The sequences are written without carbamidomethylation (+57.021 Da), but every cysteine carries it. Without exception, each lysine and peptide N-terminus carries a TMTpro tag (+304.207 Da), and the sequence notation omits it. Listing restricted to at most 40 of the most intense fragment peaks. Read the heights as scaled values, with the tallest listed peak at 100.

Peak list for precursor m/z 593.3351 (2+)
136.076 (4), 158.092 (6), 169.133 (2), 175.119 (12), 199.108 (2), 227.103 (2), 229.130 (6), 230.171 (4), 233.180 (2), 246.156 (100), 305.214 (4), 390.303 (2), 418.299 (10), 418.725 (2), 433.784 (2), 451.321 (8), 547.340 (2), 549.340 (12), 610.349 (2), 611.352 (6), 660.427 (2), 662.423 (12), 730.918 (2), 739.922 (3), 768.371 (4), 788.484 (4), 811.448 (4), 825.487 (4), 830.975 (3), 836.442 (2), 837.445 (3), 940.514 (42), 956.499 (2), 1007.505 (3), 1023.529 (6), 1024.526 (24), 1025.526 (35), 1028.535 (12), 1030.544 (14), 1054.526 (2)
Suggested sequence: LMIYDAR
Assignment confidence: near certain, 99%
Modifications: only the fixed ones
Chemical formula: C47[13C]7H89N11[15N]2O14S
Monoisotopic mass: 1184.6548 Da
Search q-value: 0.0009
Matched peaks: imm Y (136.076), y1-NH3 (158.092), y1 (175.119), y2-NH3 (229.130), y2 (246.156), cleaved tag (305.214), a1 (390.303), b1 (418.299), b2 (549.340), b3 (662.423), y6 (768.371), b4 (825.487), b5 (940.514)

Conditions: The sample under study is from Mus musculus. Sample conditions: extract: streptavidin-enriched biotinylated proteins; fraction: fraction 7. Proteolysis: trypsin. Fragmentation type: HCD.